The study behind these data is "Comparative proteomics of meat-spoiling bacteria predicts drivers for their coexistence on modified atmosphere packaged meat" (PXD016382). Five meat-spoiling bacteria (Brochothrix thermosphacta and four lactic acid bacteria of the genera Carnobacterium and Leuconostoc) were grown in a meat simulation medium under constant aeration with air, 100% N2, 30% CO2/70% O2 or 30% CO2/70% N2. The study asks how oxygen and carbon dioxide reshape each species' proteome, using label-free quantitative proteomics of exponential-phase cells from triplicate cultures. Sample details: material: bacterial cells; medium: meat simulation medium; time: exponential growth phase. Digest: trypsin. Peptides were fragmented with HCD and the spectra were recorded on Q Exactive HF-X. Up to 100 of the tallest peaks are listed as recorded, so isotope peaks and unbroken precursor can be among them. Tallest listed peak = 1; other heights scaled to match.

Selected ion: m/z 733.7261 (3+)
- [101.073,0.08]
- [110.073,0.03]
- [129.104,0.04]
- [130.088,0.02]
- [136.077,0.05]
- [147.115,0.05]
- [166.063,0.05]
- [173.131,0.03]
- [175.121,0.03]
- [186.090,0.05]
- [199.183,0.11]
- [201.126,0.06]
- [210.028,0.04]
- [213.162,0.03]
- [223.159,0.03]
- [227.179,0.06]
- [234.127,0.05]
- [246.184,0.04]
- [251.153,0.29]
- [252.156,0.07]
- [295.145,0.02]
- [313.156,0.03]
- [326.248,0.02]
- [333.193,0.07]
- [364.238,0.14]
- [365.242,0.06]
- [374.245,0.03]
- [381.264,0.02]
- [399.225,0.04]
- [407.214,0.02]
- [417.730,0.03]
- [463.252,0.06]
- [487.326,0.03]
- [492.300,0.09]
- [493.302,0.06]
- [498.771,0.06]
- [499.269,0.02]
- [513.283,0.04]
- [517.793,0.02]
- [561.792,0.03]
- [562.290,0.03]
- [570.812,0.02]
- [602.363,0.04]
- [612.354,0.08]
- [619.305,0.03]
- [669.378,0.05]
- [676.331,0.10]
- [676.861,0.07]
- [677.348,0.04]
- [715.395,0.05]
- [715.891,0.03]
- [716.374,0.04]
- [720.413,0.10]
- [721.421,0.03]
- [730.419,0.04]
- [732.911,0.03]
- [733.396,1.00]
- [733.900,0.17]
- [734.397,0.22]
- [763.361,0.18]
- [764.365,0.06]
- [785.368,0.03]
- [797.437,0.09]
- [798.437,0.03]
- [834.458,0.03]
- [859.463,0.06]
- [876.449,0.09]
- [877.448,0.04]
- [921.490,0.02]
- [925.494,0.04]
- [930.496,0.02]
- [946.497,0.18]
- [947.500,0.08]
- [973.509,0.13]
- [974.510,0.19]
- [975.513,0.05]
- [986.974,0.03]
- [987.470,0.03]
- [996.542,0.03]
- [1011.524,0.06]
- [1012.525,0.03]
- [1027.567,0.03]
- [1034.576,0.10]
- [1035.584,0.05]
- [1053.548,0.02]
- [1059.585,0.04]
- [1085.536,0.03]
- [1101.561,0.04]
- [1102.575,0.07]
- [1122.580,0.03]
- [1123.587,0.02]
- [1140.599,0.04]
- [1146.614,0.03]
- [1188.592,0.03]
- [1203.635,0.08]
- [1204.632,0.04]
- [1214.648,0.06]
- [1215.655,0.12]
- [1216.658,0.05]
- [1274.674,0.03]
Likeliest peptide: ERLNVGQQAGSLSEQDLQVK
Probability correct: 0.99
Mods: none
Formula: C91H155N29O34
Monoisotopic mass: 2198.1291 Da
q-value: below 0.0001
Precursor neutral mass: 2198.156 Da
Order taken from the database: E1-N4
Ions assigned:
101.073 immonium Q
129.104 y1-H2O+
130.088 y1-NH3+
147.115 y1+
246.184 y2+
374.245 y3+
399.225 b7++
463.252 b8++
487.326 y4+
498.771 b9++
499.269 b9++ M+1
513.283 b4+
561.792 b11-H2O++
562.290 b11-NH3++
602.363 y5+
612.354 b5+
669.378 b6+
730.419 y6+
797.437 b7+
798.437 b7+ M+1
859.463 y7+
925.494 b8+
946.497 y8+
947.500 y8+ M+1
996.542 b9+
1053.548 b10+
1059.585 y9+
1122.580 b11-H2O+
1123.587 b11-H2O+ M+1
1140.599 b11+
1146.614 y10+
1203.635 y11+
1204.632 y11+ M+1
1274.674 y12+
Likely co-fragmented peptide: LHLQPSEVIDGTR, charge 2, m/z 732.90; its peaks: y1+ 175.121, b2+ 251.153, y3+ 333.193, b3+ 364.238, b4+ 492.300, y8+ 876.449, y9+ 973.509, y10+ 1101.561, y11+ 1214.648